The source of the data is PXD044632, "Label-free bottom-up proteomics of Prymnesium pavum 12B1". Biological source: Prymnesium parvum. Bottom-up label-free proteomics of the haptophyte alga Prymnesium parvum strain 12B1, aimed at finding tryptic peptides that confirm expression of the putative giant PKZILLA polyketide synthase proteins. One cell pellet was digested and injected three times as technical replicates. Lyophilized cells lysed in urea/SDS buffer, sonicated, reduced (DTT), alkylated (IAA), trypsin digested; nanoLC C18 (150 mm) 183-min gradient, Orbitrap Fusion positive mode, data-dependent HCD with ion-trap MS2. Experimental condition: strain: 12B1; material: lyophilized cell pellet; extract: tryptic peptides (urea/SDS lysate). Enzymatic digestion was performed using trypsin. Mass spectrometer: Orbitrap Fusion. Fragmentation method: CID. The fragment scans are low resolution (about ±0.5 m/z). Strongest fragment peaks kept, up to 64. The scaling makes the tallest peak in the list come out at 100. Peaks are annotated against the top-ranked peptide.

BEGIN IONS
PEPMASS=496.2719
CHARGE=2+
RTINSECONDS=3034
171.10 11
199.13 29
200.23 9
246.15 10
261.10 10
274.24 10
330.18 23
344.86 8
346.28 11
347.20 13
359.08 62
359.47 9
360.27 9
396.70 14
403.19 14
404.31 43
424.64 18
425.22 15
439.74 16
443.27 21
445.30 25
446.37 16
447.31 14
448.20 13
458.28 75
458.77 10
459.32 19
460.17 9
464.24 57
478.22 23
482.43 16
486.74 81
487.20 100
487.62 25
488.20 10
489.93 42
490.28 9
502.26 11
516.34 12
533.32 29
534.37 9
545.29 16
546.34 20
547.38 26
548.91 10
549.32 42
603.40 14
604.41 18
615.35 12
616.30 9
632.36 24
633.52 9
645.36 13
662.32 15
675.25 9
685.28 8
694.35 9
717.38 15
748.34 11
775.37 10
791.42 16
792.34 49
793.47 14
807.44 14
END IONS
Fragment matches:
- 347.20: y3
- 549.32: y5
- 662.32: y6
- 775.37: y7
- 330.18: b3
- 443.27: b4
- 645.36: b6
- 199.13: b2-18
- 425.22: b4-18
- 487.20: prec-18^2+
Peptide matches:
1. TDLLTTATR (prob. 99%)
Theoretical neutral mass: 990.5346 Da
Precursor mass error: -5.4 ppm
Explained intensity: 21%
Backbone bonds with an ion: 4 of 8
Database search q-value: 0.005
Protein: Uncharacterized protein (AB1Y20_017460, A0AB34JP31)
Organism: Prymnesium parvum
Stretches of unproven order: T1-D2, A7-R9